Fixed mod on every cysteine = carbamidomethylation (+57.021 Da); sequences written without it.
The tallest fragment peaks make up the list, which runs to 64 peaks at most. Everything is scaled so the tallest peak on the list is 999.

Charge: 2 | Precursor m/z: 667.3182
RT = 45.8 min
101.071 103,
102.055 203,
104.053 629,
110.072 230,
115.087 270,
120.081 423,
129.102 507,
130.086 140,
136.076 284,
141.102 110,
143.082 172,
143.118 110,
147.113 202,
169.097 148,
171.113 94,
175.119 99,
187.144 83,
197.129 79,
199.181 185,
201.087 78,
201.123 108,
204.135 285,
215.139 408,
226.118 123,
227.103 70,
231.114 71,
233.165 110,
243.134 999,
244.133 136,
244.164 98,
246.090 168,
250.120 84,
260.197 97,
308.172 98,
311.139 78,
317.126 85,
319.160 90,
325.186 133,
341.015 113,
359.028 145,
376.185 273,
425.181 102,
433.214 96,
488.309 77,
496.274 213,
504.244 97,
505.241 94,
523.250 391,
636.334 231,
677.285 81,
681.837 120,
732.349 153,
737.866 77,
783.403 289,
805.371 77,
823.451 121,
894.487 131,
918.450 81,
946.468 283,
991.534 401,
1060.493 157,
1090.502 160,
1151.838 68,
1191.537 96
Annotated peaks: 104.053 [M immonium]; 129.102 [y1-H2O]; 120.081 [F immonium]; 523.250 [y5]; 783.403 [y7]; 204.135 [y2]; 136.076 [Y immonium]; 946.468 [y8]; 376.185 [y4]; 115.087 [a2]; 636.334 [y6]; 147.113 [y1]; 143.082 [b2]; 1060.493 [y9]; 130.086 [y1-NH3]; 425.181 [int. NYF]; 1191.537 [y10]; 505.241 [y5-H2O]; 319.160 [y3]; 317.126 [int. AMN]
Proposed peptide: AAMNYFIFGDGK
Probability: 0.99
Mods: none
Chemical formula: C62H88N14O17S
Calculated mass: 1332.6173 Da
Precursor error: +3.4 ppm
Share of listed intensity explained: 43%
Organism: Anaerostipes caccae
Residues the ladder does not order: none

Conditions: The study's record names Anaerostipes caccae and Pseudoramibacter alactolyticus. Mid-exponential cell pellets lysed by bead beating in deoxycholate/B-PER, TCA precipitation, reduction/alkylation, trypsin digestion, C18 tip cleanup; label-free nanoLC-MS/MS on Q Exactive, C18, positive mode, Top10 DDA. Recorded for this sample: material: cells; time: mid-exponential phase. Digestion enzyme: trypsin. Acquisition details: instrument Q Exactive, fragmentation HCD.